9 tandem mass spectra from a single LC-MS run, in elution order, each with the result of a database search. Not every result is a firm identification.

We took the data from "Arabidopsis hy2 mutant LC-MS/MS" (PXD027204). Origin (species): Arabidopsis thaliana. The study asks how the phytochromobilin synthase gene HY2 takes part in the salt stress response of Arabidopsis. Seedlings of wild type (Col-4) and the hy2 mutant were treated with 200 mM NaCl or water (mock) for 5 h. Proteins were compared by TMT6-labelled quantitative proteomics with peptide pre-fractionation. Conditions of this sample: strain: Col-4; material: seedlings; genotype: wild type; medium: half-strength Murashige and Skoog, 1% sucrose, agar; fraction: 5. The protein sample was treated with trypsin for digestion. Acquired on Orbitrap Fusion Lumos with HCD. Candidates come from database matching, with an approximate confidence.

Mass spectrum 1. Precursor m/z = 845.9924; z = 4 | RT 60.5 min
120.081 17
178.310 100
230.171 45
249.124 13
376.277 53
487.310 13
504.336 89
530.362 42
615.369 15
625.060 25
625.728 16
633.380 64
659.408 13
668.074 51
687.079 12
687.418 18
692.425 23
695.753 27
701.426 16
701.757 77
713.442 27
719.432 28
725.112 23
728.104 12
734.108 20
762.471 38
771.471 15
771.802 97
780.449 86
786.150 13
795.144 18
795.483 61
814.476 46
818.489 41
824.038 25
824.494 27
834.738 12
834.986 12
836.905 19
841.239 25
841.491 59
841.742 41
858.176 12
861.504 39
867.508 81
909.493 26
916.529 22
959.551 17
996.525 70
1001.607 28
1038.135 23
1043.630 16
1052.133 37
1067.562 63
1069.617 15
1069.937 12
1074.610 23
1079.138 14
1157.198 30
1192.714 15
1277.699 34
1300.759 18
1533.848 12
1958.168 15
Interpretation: [TMT6plex]-K[TMT6plex]K[TMT6plex]DETK[TMT6plex]PEETPIASEFEQK[TMT6plex] as its M+1 isotope
Probability: 0.99
Competing matches: none found
Modifications: a TMT 6/10/11-plex tag on the N-terminus, a TMT 6/10/11-plex tag on K1, a TMT 6/10/11-plex tag on K2, a TMT 6/10/11-plex tag on K6 and a TMT 6/10/11-plex tag on K19
Theoretical neutral mass: 3378.9261 Da
Precursor neutral mass: 3379.940 Da (M+1 peak)
Order not fixed by the main ion series: K1-D3, E4-K6, P7-E8
What each peak is: 120.081 (Imm-F) | 230.171 (intact tag) | 376.277 (y1) | 487.310 (y2-NH3) | 504.336 (y2) | 530.362 (b3^2+) | 615.369 (y3-H2O) | 625.060 (b8^3+) | 633.380 (y3) | 668.074 (b9^3+) | 701.757 (b10^3+) | 734.108 (b11^3+) | 771.802 (b12^3+) | 780.449 (y4) | 795.483 (b13^3+) | 824.038 (b6^2+) | 824.494 (b14^3+) | 841.239 (p-H2O^4+) | 841.491 (p-NH3^4+) | 841.742 (p-NH3^4+ isotope) | 867.508 (b15^3+) | 909.493 (y5) | 916.529 (b16^3+) | 959.551 (b17^3+) | 996.525 (y6) | 1001.607 (b9^2+) | 1052.133 (b10^2+) | 1067.562 (y7) | 1157.198 (b12^2+) | 1192.714 (b13^2+) | 1277.699 (y9) | 1300.759 (b15^2+)

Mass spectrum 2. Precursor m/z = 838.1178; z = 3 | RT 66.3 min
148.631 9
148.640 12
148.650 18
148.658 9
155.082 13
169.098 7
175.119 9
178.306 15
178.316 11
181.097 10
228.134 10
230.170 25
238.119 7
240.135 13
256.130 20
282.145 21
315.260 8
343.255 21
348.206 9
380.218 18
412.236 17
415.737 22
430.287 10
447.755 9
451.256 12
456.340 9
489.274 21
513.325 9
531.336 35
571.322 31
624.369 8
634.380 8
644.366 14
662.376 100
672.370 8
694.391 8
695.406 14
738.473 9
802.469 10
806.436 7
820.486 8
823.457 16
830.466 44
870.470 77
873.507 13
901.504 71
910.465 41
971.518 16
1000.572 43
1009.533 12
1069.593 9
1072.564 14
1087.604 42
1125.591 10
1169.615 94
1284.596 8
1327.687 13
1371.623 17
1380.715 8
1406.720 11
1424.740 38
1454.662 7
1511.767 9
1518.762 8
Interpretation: [TMT6plex]-SLTMPAAVSPGTPTTPTTPTTPR as its M+1 isotope
Probability: 0.98
Competing matches: none found
Modifications: a TMT 6/10/11-plex tag on the N-terminus
Theoretical neutral mass: 2510.3253 Da
Precursor neutral mass: 2511.332 Da (M+1 peak)
Order not fixed by the main ion series: S1-L2, P5-A6, G11-T12, P16-T17, P19-P22
What each peak is: 155.082 (internal-PG) | 169.098 (internal-PA) | 175.119 (y1) | 230.170 (intact tag) | 238.119 (internal-PGT-H2O) | 240.135 (internal-PAA) | 256.130 (internal-PGT) | 430.287 (b2) | 513.325 (b3-H2O) | 531.336 (b3) | 571.322 (y5) | 634.380 (a4) | 644.366 (b4-H2O) | 662.376 (b4) | 672.370 (y6) | 802.469 (a6) | 830.466 (b6) | 870.470 (y8) | 873.507 (a7) | 901.504 (b7) | 971.518 (y9) | 1000.572 (b8) | 1069.593 (b9-H2O) | 1072.564 (y10) | 1087.604 (b9) | 1169.615 (y11) | 1327.687 (y13) | 1406.720 (y14-H2O) | 1424.740 (y14) | 1511.767 (y15)

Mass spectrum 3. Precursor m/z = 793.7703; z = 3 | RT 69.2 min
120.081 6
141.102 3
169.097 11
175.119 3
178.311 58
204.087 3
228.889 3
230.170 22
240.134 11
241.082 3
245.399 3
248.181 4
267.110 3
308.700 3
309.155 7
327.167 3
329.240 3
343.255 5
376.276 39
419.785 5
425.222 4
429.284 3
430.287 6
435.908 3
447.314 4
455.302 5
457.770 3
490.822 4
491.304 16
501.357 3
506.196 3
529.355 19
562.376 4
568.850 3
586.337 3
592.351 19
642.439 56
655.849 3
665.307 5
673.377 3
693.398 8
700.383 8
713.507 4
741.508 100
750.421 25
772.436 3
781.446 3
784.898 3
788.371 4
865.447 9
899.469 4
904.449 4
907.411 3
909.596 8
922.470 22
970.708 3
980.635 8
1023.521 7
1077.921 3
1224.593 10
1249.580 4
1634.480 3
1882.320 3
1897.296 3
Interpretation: [TMT6plex]-LSVIVPAASSGGSTGDGTTDK[TMT6plex] as its M+1 isotope
Probability: 0.99
Competing matches: none found
Modifications: a TMT 6/10/11-plex tag on the N-terminus and a TMT 6/10/11-plex tag on K21
Theoretical neutral mass: 2377.2742 Da
Precursor neutral mass: 2378.289 Da (M+1 peak)
Order not fixed by the main ion series: P6-A7, G11-S13
What each peak is: 141.102 (internal-PA-CO) | 169.097 (internal-PA) | 230.170 (intact tag) | 240.134 (internal-PAA) | 327.167 (internal-PAAS) | 343.255 (b1) | 376.276 (y1) | 430.287 (b2) | 491.304 (y2) | 501.357 (a3) | 529.355 (b3) | 592.351 (y3) | 642.439 (b4) | 693.398 (y4) | 741.508 (b5) | 750.421 (y5) | 865.447 (y6) | 909.596 (b7) | 922.470 (y7) | 980.635 (b8) | 1023.521 (y8) | 1224.593 (y11)

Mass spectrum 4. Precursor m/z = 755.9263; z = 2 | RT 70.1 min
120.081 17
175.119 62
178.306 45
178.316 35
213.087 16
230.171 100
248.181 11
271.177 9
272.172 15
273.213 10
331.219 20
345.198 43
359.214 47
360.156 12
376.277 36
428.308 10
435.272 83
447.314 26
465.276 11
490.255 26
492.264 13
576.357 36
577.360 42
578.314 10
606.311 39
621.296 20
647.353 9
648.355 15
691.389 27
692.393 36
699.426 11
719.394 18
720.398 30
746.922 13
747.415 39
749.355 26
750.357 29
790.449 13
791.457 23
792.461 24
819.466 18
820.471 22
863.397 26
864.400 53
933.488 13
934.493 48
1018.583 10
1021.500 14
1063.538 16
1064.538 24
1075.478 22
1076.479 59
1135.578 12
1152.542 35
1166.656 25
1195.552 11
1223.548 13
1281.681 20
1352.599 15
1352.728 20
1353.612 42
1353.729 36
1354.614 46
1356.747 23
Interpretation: [TMT6plex]-DFNIVDEAK[TMT6plex] as its M+2 isotope
Probability: 0.99
Competing matches: none found
Modifications: a TMT 6/10/11-plex tag on the N-terminus and a TMT 6/10/11-plex tag on K9
Theoretical neutral mass: 1507.8288 Da
Precursor neutral mass: 1509.838 Da (M+2 peak)
Order not fixed by the main ion series: none
What each peak is: 120.081 (Imm-F) | 230.171 (intact tag) | 345.198 (b1) | 376.277 (y1) | 447.314 (y2) | 492.264 (b2) | 576.357 (y3) | 577.360 (y3 isotope) | 578.314 (a3) | 606.311 (b3) | 691.389 (y4) | 692.393 (y4 isotope) | 719.394 (b4) | 720.398 (b4 isotope) | 790.449 (y5) | 791.457 (y5 isotope) | 792.461 (y5 2nd isotope) | 933.488 (b6) | 934.493 (b6 isotope)

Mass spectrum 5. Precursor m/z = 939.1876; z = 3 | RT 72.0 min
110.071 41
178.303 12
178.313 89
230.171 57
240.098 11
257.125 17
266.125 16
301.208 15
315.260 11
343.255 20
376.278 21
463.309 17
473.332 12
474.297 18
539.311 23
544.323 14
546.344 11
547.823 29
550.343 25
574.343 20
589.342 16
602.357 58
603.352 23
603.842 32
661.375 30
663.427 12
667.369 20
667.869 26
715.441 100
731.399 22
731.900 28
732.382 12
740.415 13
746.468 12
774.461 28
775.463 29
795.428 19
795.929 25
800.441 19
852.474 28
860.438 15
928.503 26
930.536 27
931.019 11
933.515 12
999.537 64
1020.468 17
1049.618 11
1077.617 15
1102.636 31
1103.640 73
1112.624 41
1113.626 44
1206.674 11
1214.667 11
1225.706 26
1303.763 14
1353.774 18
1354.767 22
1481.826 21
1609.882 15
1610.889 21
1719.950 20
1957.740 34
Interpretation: [TMT6plex]-LMQLPQHQQQQLLAQQQQQLR as its M+1 isotope
Probability: 0.99
Competing matches: none found
Modifications: a TMT 6/10/11-plex tag on the N-terminus
Theoretical neutral mass: 2813.5286 Da
Precursor neutral mass: 2814.541 Da (M+1 peak)
Order not fixed by the main ion series: P5-H7, Q18-R21
What each peak is: 110.071 (Imm-H) | 230.171 (intact tag) | 315.260 (a1) | 343.255 (b1) | 474.297 (b2) | 539.311 (b7^2+) | 544.323 (y4) | 602.357 (b3) | 667.369 (b9^2+) | 667.869 (b9^2+ isotope) | 715.441 (b4) | 731.399 (b10^2+) | 731.900 (b10^2+ isotope) | 795.428 (b11^2+) | 795.929 (b11^2+ isotope) | 800.441 (y6) | 928.503 (y7) | 999.537 (y8) | 1049.618 (a7) | 1077.617 (b7) | 1112.624 (y9) | 1113.626 (y9 isotope) | 1225.706 (y10) | 1353.774 (y11) | 1354.767 (y11 isotope) | 1481.826 (y12) | 1609.882 (y13) | 1610.889 (y13 isotope)

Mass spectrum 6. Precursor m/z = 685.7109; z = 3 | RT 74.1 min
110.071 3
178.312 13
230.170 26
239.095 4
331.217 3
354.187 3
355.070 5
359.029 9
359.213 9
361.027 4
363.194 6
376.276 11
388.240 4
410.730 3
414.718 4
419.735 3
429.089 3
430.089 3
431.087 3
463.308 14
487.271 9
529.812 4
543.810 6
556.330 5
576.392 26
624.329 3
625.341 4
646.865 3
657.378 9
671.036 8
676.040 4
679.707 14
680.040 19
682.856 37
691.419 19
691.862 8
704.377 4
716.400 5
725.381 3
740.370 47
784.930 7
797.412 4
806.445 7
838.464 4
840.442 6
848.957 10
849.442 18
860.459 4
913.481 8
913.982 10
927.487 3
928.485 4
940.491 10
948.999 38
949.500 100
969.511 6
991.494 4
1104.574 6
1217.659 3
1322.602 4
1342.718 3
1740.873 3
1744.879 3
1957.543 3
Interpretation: unknown
Precursor neutral mass: 2054.111 Da

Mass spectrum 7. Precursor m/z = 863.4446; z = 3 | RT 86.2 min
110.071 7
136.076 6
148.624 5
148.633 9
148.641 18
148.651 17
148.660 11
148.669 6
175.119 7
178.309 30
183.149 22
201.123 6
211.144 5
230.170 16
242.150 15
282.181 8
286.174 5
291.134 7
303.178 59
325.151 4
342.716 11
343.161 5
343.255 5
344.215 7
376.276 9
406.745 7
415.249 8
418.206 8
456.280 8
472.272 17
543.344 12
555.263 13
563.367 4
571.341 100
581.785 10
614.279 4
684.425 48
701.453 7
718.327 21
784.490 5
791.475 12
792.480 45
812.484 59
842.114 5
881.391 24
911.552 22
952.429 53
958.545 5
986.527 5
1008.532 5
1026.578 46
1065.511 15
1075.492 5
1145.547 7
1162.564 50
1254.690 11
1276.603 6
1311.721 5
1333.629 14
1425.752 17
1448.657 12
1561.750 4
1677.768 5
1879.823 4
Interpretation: [TMT6plex]-NAGVLQVDLDGNPIAYYHDQR as its M+1 isotope
Probability: 0.99
Competing matches: none found
Modifications: a TMT 6/10/11-plex tag on the N-terminus
Theoretical neutral mass: 2586.3030 Da
Precursor neutral mass: 2587.312 Da (M+1 peak)
Order not fixed by the main ion series: none
What each peak is: 110.071 (Imm-H) | 136.076 (Imm-Y) | 175.119 (y1) | 183.149 (internal-PI-CO) | 211.144 (internal-PI) | 230.170 (intact tag) | 242.150 (internal-LQ) | 282.181 (internal-PIA) | 303.178 (y2) | 343.161 (internal-QVD) | 344.215 (b1) | 415.249 (b2) | 418.206 (y3) | 472.272 (b3) | 543.344 (a4) | 555.263 (y4) | 571.341 (b4) | 581.785 (y9^2+) | 684.425 (b5) | 718.327 (y5) | 784.490 (a6) | 812.484 (b6) | 881.391 (y6) | 911.552 (b7) | 952.429 (y7) | 1026.578 (b8) | 1065.511 (y8) | 1145.547 (y9-NH3) | 1162.564 (y9) | 1254.690 (b10) | 1276.603 (y10) | 1311.721 (b11) | 1333.629 (y11) | 1425.752 (b12) | 1448.657 (y12) | 1561.750 (y13)

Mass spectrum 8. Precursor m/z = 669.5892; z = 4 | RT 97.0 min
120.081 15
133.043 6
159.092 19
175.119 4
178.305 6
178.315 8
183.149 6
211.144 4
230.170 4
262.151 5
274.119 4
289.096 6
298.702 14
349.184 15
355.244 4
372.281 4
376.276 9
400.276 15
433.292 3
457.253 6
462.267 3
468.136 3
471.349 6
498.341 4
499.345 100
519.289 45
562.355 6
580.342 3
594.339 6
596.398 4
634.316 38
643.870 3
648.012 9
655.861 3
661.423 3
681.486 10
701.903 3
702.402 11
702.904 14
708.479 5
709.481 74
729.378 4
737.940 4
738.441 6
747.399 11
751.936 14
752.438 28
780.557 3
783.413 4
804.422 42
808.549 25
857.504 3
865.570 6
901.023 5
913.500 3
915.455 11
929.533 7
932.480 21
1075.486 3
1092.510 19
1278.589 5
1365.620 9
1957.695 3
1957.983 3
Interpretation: [TMT6plex]-GLVPLVGSN[Deamidated]NESWC[Carbamidomethyl]QGLDGLSSR
Probability: 0.50
Competing matches: [TMT6plex]-GLVPLVGSNN[Deamidated]ESWC[Carbamidomethyl]QGLDGLSSR - 0.40
Precursor neutral mass: 2674.328 Da
What each peak is for the leading candidate: 133.043 (Imm-C(cam)) | 159.092 (Imm-W) | 175.119 (y1) | 183.149 (internal-PL-CO) | 211.144 (internal-PL) | 230.170 (intact tag) | 262.151 (y2) | 274.119 (internal-SW) | 289.096 (internal-C[Carbamidomethyl]Q) | 349.184 (y3) | 372.281 (a2) | 400.276 (b2) | 462.267 (y4) | 471.349 (a3) | 499.345 (b3) | 519.289 (y5) | 596.398 (b4) | 634.316 (y6) | 681.486 (a5) | 709.481 (b5) | 747.399 (y7) | 780.557 (a6) | 804.422 (y8) | 808.549 (b6) | 865.570 (b7) | 915.455 (y9-NH3) | 932.480 (y9) | 1075.486 (y10-NH3) | 1092.510 (y10) | 1278.589 (y11) | 1365.620 (y12)

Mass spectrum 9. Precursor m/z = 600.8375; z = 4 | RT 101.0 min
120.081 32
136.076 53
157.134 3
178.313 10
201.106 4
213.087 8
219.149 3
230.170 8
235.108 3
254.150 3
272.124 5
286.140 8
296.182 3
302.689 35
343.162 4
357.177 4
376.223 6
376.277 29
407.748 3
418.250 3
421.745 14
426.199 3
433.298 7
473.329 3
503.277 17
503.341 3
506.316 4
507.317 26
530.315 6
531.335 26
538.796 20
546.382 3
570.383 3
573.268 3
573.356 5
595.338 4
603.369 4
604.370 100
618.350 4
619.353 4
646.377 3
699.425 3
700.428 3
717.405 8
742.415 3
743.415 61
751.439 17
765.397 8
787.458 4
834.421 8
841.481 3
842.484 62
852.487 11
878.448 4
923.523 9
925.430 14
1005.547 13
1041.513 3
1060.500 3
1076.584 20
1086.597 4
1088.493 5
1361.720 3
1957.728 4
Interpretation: [TMT6plex]-TSLPDVYAIGDVATFP[Oxidation]MK[TMT6plex] as its M+1 isotope
Probability: 0.55
Competing matches: [TMT6plex]-TSLPDVYAIGDVATFPM[Oxidation]K[TMT6plex] as its M+1 isotope - 0.30; something else - 0.15
The peaks do not settle the modification site.
Precursor neutral mass: 2399.321 Da (M+1 peak)
What each peak is for the leading candidate: 120.081 (Imm-F) | 136.076 (Imm-Y) | 213.087 (internal-PD) | 230.170 (intact tag) | 235.108 (internal-YA) | 272.124 (internal-GDV) | 286.140 (internal-IGD) | 343.162 (internal-GDVA) | 357.177 (internal-AIGD) | 376.277 (y1) | 418.250 (b2) | 503.341 (a3) | 507.317 (y2) | 531.335 (b3) | 743.415 (b5) | 842.484 (b6) | 1005.547 (b7) | 1076.584 (b8) | 1361.720 (b11)